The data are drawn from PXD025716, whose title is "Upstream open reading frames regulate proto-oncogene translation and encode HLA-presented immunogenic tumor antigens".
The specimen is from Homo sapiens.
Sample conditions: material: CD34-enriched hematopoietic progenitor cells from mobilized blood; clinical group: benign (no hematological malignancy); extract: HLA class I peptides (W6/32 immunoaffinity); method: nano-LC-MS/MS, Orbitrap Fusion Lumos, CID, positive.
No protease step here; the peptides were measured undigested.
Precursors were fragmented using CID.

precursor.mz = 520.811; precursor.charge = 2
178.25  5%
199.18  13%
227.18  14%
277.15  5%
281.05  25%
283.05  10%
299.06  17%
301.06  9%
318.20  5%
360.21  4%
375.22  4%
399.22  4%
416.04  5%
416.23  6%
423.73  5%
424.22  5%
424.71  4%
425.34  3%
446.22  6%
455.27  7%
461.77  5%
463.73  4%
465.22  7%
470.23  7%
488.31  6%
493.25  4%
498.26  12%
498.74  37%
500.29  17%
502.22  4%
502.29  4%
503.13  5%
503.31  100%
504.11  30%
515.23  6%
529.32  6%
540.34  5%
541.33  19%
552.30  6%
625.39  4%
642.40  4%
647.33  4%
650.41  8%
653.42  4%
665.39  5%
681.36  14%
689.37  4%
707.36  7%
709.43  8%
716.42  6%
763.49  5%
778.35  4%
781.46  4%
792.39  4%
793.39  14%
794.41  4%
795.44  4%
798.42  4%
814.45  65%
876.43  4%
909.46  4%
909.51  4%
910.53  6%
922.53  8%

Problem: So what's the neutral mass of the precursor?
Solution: The calculation (m/z − 1.00728) × 2 returns 1039.607 Da.

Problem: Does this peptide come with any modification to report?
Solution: No modifications to list.

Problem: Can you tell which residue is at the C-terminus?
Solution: L/I (leucine or isoleucine).

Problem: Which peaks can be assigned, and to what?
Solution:
416.23	y3+
529.32	y4+
642.40	y5+
814.45	y7+
227.18	b2+
399.22	b4+
625.39	b6+
455.27	b8++
199.18	a2+

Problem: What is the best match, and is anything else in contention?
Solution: LLGDLLFHI
Match confidence: 99%
Alternative assignments: -
Another precursor seems to contribute: ALFPAPLAQI [z=2] - b5+ 500.29, y5+ 541.33, y7+ 709.43, b8+ 781.46